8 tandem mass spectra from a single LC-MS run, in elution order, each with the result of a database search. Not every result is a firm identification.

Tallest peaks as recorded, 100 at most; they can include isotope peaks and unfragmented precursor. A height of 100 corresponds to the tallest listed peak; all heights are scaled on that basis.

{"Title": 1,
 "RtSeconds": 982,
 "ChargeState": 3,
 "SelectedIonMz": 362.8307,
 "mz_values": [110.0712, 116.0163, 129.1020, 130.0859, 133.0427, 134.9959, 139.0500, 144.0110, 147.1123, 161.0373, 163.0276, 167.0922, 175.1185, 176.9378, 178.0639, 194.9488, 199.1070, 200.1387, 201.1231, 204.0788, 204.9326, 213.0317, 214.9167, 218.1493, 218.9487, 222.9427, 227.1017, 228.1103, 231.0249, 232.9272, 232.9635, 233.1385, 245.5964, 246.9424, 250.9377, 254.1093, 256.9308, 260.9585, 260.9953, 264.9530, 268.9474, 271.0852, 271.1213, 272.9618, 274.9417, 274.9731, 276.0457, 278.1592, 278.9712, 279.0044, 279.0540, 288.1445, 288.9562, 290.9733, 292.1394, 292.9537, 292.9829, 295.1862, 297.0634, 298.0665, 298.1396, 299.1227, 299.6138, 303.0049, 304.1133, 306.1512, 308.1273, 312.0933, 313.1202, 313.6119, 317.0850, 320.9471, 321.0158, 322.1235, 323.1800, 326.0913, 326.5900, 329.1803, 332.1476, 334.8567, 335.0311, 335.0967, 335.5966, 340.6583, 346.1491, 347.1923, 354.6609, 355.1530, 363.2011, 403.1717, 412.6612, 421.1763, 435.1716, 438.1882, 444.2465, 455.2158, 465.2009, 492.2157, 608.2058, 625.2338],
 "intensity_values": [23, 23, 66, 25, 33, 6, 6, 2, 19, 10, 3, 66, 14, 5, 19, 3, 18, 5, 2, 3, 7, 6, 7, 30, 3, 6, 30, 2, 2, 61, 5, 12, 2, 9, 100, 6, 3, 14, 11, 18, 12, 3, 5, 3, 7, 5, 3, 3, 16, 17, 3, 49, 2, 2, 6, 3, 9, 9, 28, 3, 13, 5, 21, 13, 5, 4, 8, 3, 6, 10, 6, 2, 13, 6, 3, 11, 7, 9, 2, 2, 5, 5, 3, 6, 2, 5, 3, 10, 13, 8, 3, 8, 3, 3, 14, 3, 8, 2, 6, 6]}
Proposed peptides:
- C(cam)C(cam)KH(cam)PEAK	likely
Precursor neutral mass: 1085.470 Da
Ions assigned: 129.1020 -> y1-H2O | 133.0427 -> a1 | 218.1493 -> y2 | 130.0859 -> y1-NH3 | 110.0712 -> immonium H | 147.1123 -> y1 | 444.2465 -> y4 | 313.6119 -> b4-NH3++ | 329.1803 -> y3-H2O | 313.1202 -> b4-H2O++ | 322.1235 -> b4++ | 625.2338 -> b4-H2O | 200.1387 -> y2-H2O | 347.1923 -> y3 | 455.2158 -> y7-NH3++ | 435.1716 -> b6++ | 201.1231 -> y2-NH3

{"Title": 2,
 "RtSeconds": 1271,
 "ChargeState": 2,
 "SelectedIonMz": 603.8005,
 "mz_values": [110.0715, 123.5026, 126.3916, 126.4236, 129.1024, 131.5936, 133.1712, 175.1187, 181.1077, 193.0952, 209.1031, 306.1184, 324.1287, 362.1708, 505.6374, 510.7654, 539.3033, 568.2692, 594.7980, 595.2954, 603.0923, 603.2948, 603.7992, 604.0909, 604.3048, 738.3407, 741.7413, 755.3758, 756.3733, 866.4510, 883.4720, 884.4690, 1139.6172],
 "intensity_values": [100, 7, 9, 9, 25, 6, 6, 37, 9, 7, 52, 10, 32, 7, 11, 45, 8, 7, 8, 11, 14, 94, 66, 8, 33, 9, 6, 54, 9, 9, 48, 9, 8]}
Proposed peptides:
- DAHKSEVAH(cam)R	likely
Precursor neutral mass: 1205.586 Da
Ions assigned: 110.0715 -> immonium H | 603.7992 -> precursor++ | 755.3758 -> y6 | 209.1031 -> internal-AH | 883.4720 -> y7 | 510.7654 -> y8++ | 175.1187 -> y1 | 604.3048 -> precursor++ isotope | 324.1287 -> b3 | 595.2954 -> precursor-H2O++ isotope | 306.1184 -> b3-H2O | 756.3733 -> y6 isotope | 181.1077 -> internal-AH-CO | 866.4510 -> y7-NH3 | 884.4690 -> y7 isotope | 594.7980 -> precursor-H2O++ | 539.3033 -> y4

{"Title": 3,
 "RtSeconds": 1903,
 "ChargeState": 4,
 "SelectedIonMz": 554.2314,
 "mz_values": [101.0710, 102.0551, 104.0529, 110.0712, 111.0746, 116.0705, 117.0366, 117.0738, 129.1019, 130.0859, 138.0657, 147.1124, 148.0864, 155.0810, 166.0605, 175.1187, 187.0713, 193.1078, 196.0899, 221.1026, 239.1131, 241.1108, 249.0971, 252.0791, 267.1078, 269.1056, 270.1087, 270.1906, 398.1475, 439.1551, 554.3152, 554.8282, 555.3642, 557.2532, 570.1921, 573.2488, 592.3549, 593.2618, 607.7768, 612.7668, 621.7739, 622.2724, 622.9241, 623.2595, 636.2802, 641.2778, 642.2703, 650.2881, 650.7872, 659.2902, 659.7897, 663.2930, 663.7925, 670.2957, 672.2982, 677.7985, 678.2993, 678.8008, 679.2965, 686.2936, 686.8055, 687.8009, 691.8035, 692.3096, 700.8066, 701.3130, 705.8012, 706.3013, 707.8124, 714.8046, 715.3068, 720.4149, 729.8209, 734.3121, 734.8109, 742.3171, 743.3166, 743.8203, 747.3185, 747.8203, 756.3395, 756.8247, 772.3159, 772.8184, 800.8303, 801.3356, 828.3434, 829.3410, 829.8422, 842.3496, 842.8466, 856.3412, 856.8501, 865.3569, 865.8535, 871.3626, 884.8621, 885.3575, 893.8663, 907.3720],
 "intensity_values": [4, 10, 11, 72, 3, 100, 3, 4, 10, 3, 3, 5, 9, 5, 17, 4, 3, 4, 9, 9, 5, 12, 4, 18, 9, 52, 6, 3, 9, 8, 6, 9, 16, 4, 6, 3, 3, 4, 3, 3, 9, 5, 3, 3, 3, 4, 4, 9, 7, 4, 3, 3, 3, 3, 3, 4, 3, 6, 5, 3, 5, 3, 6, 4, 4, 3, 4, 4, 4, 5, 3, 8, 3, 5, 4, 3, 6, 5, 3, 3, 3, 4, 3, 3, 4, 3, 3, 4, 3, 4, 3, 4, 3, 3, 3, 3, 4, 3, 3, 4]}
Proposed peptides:
- MHEGDEGPGHHHKPGLGEGTP plus a calcium ion in place of two protons (+37.947 Da), site not determined	possible
Precursor neutral mass: 2212.896 Da
Ions assigned: 116.0705 -> y1 | 110.0712 -> immonium H | 269.1056 -> b2 | 241.1108 -> a2 | 104.0529 -> immonium M | 102.0551 -> immonium E | 398.1475 -> b3 | 267.1078 -> internal-HE | 439.1551 -> internal-HEGD | 570.1921 -> b5 | 270.1087 -> b2 isotope | 239.1131 -> internal-HE-CO | 155.0810 -> internal-GP | 249.0971 -> internal-HE-H2O | 117.0738 -> y1 isotope | 187.0713 -> internal-EG | 111.0746 -> immonium H isotope | 672.2982 -> y13-H2O++ | 729.8209 -> y14++ | 871.3626 -> y17-H2O++

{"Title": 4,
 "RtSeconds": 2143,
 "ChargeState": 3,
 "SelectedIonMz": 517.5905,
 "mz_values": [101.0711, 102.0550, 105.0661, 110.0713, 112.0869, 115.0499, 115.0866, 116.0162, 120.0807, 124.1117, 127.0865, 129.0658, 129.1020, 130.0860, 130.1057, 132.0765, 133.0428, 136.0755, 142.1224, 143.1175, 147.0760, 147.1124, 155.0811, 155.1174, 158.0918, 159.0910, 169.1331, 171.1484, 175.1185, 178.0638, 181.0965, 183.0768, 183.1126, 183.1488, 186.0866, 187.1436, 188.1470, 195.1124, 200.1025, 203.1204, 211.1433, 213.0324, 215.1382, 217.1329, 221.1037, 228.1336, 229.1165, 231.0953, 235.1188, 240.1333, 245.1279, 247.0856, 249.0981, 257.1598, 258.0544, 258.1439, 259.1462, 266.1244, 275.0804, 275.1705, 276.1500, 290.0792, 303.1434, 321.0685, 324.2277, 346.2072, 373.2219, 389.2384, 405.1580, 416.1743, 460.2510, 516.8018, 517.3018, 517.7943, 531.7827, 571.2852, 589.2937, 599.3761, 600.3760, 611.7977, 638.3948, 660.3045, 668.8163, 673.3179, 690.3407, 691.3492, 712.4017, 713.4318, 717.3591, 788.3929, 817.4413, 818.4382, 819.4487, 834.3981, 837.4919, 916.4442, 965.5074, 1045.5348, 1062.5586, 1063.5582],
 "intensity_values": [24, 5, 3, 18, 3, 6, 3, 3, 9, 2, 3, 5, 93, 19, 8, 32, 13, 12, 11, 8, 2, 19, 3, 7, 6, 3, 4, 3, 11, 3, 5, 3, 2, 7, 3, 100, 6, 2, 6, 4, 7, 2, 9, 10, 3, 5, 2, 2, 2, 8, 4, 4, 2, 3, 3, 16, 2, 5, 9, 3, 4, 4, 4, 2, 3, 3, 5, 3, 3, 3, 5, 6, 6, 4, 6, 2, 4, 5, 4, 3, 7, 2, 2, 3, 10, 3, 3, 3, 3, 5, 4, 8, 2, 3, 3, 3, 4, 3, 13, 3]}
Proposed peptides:
- TINC(cam)PFKTENAQK	confident
Mods: carbamidomethylation on C4 | Chemical formula: C66H107N19O22S | Monoisotopic mass: 1549.7559 Da | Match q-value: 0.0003 | Protein: Polymeric immunoglobulin receptor (PIGR, P01833) | Precursor neutral mass: 1549.750 Da
Ions assigned: 187.1436 -> a2 | 129.1020 -> y1-H2O | 101.0711 -> immonium Q | 147.1124 -> y1 | 130.0860 -> y1-NH3 | 258.1439 -> y2-NH3 | 133.0428 -> immonium C(cam) | 1062.5586 -> y9 | 690.3407 -> y6 | 215.1382 -> b2 | 120.0807 -> immonium F | 818.4382 -> y7 | 130.1057 -> y1-H2O isotope | 531.7827 -> y9++ | 188.1470 -> a2 isotope | 460.2510 -> y4 | 373.2219 -> internal-PFK | 102.0550 -> immonium E | 965.5074 -> y8 | 589.2937 -> y5 | 1063.5582 -> y9 isotope | 257.1598 -> y2-H2O | 691.3492 -> y6 isotope | 275.1705 -> y2 | 673.3179 -> y6-NH3 | 405.1580 -> internal-C(cam)PF | 346.2072 -> y3 | 416.1743 -> internal-TENA | 1045.5348 -> y9-NH3 | 717.3591 -> internal-PFKTEN | 611.7977 -> y10++ | 668.8163 -> y11++ | 819.4487 -> y7 isotope | 259.1462 -> y2-NH3 isotope | 571.2852 -> y5-H2O | 660.3045 -> y11-NH3++

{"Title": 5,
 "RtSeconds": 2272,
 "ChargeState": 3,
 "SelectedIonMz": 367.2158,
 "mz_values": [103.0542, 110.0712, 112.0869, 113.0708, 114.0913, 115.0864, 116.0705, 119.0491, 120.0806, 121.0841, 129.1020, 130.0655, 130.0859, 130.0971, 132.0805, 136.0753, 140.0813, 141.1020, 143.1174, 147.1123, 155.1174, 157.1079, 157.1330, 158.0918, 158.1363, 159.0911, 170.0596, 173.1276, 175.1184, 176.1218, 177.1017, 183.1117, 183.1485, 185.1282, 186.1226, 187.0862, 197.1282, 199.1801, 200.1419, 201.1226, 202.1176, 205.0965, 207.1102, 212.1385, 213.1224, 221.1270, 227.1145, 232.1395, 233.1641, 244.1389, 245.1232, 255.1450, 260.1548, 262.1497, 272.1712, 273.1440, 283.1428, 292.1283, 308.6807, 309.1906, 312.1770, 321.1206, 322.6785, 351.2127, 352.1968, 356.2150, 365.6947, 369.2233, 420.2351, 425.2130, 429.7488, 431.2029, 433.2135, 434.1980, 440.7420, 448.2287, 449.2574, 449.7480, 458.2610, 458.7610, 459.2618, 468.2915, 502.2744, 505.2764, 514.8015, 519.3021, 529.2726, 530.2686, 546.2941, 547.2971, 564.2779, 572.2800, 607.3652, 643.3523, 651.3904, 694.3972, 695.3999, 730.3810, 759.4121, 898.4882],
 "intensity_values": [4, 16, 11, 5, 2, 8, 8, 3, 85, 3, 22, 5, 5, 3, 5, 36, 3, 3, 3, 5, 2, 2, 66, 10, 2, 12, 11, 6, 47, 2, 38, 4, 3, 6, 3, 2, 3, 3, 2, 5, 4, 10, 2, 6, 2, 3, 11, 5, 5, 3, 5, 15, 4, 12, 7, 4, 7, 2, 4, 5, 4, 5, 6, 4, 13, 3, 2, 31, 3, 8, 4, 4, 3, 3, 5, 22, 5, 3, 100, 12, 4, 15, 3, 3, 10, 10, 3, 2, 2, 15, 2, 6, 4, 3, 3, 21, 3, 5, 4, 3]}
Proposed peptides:
- AIGFSRVPPR	confident
Mods: none | Chemical formula: C50H82N16O12 | Monoisotopic mass: 1098.6298 Da | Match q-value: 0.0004 | Protein: Lactotransferrin (LTF, P02788) | Precursor neutral mass: 1098.626 Da
Ions assigned: 458.2610 -> y8++ | 120.0806 -> immonium F | 157.1330 -> a2 | 175.1184 -> y1 | 177.1017 -> internal-GF-CO | 369.2233 -> y3 | 448.2287 -> internal-GFSR | 694.3972 -> y6-NH3 | 468.2915 -> y4 | 255.1450 -> y2-NH3 | 352.1968 -> y3-NH3 | 458.7610 -> y8++ isotope | 112.0869 -> immonium R-NH3 | 158.0918 -> y1-NH3 | 514.8015 -> y9++ | 205.0965 -> internal-GF | 272.1712 -> y2 | 185.1282 -> b2 | 449.2574 -> y8-H2O++ | 607.3652 -> y5-NH3 | 351.2127 -> y3-H2O | 429.7488 -> y7++ | 459.2618 -> y8++ 2nd isotope | 449.7480 -> y8-NH3++ | 121.0841 -> immonium F isotope | 356.2150 -> y6++ | 898.4882 -> y8-NH3 | 244.1389 -> internal-SR | 695.3999 -> y6-NH3 isotope | 197.1282 -> internal-VP | 157.1079 -> y1-H2O | 292.1283 -> internal-GFS | 176.1218 -> y1 isotope | 158.1363 -> a2 isotope

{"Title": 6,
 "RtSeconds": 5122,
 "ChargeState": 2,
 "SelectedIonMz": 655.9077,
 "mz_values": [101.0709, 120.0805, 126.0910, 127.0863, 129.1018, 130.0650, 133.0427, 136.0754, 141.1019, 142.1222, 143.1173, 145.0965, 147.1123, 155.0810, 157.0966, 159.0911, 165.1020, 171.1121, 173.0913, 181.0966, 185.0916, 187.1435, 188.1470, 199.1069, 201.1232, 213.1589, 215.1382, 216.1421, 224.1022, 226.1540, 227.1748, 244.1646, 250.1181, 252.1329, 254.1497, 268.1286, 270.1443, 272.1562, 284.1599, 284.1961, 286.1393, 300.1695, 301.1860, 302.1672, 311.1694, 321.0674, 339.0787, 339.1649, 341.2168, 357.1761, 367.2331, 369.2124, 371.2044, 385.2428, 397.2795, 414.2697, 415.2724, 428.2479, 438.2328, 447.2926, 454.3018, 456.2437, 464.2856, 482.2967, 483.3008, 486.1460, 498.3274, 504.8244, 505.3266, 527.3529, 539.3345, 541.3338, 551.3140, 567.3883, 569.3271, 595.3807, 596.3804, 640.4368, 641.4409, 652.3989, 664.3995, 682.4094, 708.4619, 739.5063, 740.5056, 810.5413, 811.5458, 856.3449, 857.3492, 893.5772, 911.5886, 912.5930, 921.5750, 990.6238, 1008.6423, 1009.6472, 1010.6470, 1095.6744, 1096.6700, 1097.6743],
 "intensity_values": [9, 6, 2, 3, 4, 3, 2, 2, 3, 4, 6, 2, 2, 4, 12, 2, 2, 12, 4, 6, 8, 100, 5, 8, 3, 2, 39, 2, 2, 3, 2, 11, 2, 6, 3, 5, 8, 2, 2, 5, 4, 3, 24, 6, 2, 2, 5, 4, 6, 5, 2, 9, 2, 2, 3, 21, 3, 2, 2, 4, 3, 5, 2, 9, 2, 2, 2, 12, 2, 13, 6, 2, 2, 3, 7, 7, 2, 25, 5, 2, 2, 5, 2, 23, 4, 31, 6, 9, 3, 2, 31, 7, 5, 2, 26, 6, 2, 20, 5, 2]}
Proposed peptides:
- NVIGERLLGLPK via the M+2 peak	unlikely
- GLLTPIIKDAAAK	unlikely
More than one peptide fits the precursor and some of the fragments.
Precursor neutral mass: 1309.801 Da (M+2 peak)
Ions assigned (first sequence): 640.4368 -> y6 | 414.2697 -> y4 | 1095.6744 -> y10 | 527.3529 -> y5 | 244.1646 -> y2 | 641.4409 -> y6 isotope | 1096.6700 -> y10 isotope | 129.1018 -> y1-H2O | 415.2724 -> y4 isotope | 226.1540 -> y2-H2O | 147.1123 -> y1 | 1097.6743 -> y10 2nd isotope

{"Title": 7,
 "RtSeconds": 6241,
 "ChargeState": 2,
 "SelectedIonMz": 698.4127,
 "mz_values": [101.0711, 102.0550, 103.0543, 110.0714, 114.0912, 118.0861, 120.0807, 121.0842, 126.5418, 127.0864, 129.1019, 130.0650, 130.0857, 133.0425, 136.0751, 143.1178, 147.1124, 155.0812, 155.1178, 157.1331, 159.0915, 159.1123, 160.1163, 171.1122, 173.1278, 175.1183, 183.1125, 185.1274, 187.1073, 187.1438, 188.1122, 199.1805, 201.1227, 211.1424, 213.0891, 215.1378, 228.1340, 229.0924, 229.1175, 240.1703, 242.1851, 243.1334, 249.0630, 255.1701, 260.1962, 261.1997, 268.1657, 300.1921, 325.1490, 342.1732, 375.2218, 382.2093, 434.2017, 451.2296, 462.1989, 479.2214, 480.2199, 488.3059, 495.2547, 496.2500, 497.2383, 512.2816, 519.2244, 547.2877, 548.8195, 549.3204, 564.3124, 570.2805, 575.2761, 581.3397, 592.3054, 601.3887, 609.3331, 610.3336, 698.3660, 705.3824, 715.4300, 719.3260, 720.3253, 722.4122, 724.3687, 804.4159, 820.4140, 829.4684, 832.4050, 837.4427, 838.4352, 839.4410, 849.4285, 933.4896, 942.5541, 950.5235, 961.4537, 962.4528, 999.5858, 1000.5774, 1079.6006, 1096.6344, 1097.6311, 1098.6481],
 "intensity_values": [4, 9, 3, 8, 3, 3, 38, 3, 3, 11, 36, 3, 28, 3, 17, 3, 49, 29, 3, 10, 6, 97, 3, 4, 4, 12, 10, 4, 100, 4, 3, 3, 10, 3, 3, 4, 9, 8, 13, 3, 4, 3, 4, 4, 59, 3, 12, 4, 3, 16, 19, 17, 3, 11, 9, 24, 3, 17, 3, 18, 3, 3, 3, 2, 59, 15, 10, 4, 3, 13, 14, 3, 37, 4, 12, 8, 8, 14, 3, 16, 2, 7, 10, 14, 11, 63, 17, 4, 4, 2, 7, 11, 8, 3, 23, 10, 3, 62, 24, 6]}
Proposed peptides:
- SVIPGLNNIIDIK	confident
Mods: none | Chemical formula: C63H110N16O19 | Monoisotopic mass: 1394.8133 Da | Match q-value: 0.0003 | Protein: BPI fold-containing family A member 1 (BPIFA1, Q9NP55) | Precursor neutral mass: 1394.811 Da
Ions assigned: 187.1073 -> b2 | 159.1123 -> a2 | 1096.6344 -> y10 | 548.8195 -> y10++ | 260.1962 -> y2 | 147.1124 -> y1 | 609.3331 -> internal-PGLNNI | 129.1019 -> y1-H2O | 155.0812 -> internal-PG | 130.0857 -> y1-NH3 | 1097.6311 -> y10 isotope | 999.5858 -> y9 | 375.2218 -> y3 | 496.2500 -> internal-PGLNN | 382.2093 -> internal-PGLN | 488.3059 -> y4 | 342.1732 -> internal-LNN | 549.3204 -> y10++ isotope | 829.4684 -> y7 | 229.1175 -> internal-ID | 268.1657 -> internal-IPG | 127.0864 -> internal-PG-CO | 201.1227 -> internal-ID-CO | 228.1340 -> internal-LN | 715.4300 -> y6 | 229.0924 -> internal-NN | 942.5541 -> y8 | 300.1921 -> b3 | 242.1851 -> y2-H2O | 610.3336 -> internal-PGLNNI isotope | 171.1122 -> internal-GL | 143.1178 -> internal-GL-CO | 160.1163 -> a2 isotope | 261.1997 -> y2 isotope | 601.3887 -> y5 | 1079.6006 -> y10-NH3 | 211.1424 -> internal-IP | 188.1122 -> b2 isotope

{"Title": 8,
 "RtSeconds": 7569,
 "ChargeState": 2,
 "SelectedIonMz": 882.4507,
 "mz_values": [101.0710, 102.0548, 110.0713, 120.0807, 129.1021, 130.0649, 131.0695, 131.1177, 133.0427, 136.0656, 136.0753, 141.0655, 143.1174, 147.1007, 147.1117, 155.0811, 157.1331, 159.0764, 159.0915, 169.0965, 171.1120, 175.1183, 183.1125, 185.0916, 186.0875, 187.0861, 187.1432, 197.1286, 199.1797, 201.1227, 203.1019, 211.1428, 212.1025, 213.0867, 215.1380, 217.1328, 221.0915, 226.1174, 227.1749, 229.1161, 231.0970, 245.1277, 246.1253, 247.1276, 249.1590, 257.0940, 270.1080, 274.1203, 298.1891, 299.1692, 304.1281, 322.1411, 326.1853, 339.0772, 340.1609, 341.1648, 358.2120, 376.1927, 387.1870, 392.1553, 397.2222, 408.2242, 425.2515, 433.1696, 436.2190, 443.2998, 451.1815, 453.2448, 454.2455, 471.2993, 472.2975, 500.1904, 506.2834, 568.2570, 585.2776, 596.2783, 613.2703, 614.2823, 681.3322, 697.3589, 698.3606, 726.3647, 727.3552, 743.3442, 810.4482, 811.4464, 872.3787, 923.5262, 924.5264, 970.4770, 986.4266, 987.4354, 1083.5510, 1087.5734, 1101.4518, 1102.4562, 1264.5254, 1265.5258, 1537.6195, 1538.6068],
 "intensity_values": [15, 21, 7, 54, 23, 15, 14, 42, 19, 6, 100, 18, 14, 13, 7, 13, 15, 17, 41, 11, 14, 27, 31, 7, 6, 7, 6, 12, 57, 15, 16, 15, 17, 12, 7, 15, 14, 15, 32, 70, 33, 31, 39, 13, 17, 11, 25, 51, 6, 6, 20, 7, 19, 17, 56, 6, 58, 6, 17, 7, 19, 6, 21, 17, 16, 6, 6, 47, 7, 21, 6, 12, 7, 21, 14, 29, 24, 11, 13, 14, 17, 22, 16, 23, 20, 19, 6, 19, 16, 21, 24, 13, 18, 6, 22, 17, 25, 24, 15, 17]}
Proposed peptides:
- LC(cam)PGGQLPFLLYGTEV	likely
Precursor neutral mass: 1762.887 Da
Ions assigned: 136.0753 -> immonium Y | 229.1161 -> y2-H2O | 358.2120 -> internal-LPF | 340.1609 -> internal-PGGQ | 120.0807 -> immonium F | 274.1203 -> b2 | 453.2448 -> internal-PGGQL | 246.1253 -> a2 | 613.2703 -> b6 | 726.3647 -> b7 | 102.0548 -> immonium E | 568.2570 -> y5 | 970.4770 -> b9 | 133.0427 -> immonium C(cam) | 1083.5510 -> b10 | 387.1870 -> y4-H2O | 698.3606 -> a7 | 212.1025 -> internal-PGG | 101.0710 -> immonium Q | 585.2776 -> a6 | 681.3322 -> y6 | 247.1276 -> a2 isotope | 454.2455 -> internal-PGGQL isotope | 451.1815 -> internal-YGTE | 341.1648 -> internal-PGGQ isotope | 299.1692 -> internal-GQL

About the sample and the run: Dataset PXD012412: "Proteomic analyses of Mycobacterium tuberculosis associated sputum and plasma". Species listed for the study: Mycobacterium tuberculosis and Homo sapiens. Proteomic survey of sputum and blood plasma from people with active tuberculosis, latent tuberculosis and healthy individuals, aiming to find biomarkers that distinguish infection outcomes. Sample conditions: extract: FASP tryptic digest. Protease for the digest: trypsin. The mass spectrometer used was Q Exactive, with HCD as the fragmentation method.